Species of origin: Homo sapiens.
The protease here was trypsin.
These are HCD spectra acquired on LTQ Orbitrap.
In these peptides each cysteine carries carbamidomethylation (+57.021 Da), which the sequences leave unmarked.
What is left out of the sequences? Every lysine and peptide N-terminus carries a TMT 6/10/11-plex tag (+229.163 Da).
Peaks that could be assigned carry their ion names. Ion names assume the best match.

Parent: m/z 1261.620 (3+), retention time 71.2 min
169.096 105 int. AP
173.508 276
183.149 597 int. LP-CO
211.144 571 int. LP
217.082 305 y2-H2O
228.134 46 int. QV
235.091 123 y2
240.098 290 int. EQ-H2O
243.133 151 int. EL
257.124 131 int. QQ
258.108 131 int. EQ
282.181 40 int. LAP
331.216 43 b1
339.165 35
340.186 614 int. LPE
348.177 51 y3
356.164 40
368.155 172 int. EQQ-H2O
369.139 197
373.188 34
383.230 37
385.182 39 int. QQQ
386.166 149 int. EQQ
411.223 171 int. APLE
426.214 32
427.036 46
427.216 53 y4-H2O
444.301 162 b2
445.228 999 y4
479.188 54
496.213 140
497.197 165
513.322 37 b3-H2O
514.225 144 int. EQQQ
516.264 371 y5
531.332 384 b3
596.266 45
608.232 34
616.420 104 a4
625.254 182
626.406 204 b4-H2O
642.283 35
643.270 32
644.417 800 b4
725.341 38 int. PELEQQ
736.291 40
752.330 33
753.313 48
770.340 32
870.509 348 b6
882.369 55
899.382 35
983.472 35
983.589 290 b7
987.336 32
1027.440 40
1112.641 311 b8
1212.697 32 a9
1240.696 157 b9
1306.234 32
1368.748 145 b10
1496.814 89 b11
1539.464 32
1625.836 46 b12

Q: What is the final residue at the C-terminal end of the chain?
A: S, serine.

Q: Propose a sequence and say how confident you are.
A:
1) TLSLPELEQQQEQQQEQQQEQVQM[Oxidation]LAPLES: 99%

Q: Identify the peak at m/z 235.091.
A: The peak at m/z 235.091 belongs to y2, i.e. the last 2 residues (ES), charge 1+.

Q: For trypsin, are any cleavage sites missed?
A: None.